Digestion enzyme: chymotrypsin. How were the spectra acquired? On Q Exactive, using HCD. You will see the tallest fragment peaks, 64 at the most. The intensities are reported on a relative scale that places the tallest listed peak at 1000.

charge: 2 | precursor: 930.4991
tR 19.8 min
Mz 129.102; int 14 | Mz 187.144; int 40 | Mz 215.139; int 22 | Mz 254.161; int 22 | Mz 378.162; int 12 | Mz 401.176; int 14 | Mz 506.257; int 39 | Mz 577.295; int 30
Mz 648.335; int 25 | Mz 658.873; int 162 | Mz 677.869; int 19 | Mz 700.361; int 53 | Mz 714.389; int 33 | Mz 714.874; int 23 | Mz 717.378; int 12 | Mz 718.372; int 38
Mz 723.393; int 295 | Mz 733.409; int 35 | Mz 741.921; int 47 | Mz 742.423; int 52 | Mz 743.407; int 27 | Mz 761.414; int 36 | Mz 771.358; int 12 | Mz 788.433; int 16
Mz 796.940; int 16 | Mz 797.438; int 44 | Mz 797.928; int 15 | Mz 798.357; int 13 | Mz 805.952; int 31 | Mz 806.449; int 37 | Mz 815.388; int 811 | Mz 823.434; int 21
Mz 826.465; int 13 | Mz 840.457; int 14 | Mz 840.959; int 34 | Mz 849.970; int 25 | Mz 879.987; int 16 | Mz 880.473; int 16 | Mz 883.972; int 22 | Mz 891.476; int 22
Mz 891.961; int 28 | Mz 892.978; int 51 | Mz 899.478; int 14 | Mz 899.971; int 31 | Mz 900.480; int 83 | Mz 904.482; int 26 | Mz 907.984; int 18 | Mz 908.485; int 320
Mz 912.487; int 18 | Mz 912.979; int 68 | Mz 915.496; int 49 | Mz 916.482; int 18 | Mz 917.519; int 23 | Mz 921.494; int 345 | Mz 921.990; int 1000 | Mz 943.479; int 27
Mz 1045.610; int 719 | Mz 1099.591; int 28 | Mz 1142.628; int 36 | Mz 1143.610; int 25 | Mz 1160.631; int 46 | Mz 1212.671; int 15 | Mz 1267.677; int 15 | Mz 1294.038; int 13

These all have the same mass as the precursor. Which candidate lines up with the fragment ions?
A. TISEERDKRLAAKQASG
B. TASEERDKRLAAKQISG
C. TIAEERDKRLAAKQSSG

Selected: C, TIAEERDKRLAAKQSSG. The b and y ion matches total 4 for A, 2 for B and 21 for C.

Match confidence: almost certain, 99%
Assigned peaks:
m/z 378.162: y4
m/z 506.257: y5
m/z 577.295: y6
m/z 648.335: y7
m/z 761.414: y8
m/z 917.519: y9
m/z 1045.610: y10
m/z 1160.631: y11
m/z 658.873: y12^2
m/z 723.393: y13^2
m/z 823.434: y15^2
m/z 215.139: b2
m/z 700.361: b6
m/z 815.388: b7
m/z 943.479: b8
m/z 1099.591: b9
m/z 1212.671: b10
m/z 677.869: b12^2
m/z 741.921: b13^2
m/z 805.952: b14^2
m/z 892.978: b16^2
m/z 743.407: y8-H2O
m/z 900.480: y9-NH3
m/z 1142.628: y11-H2O
m/z 1143.610: y11-NH3
m/z 714.389: y13-H2O^2
m/z 714.874: y13-NH3^2
m/z 798.357: b7-NH3
m/z 733.409: b13-NH3^2
m/z 796.940: b14-H2O^2
m/z 797.438: b14-NH3^2
m/z 840.457: b15-H2O^2
m/z 840.959: b15-NH3^2
m/z 883.972: b16-H2O^2
m/z 187.144: a2
m/z 921.494: parent-H2O^2
m/z 921.990: parent-NH3^2
m/z 401.176: ERD internal
m/z 742.423: b13^2 13C
m/z 806.449: b14^2 13C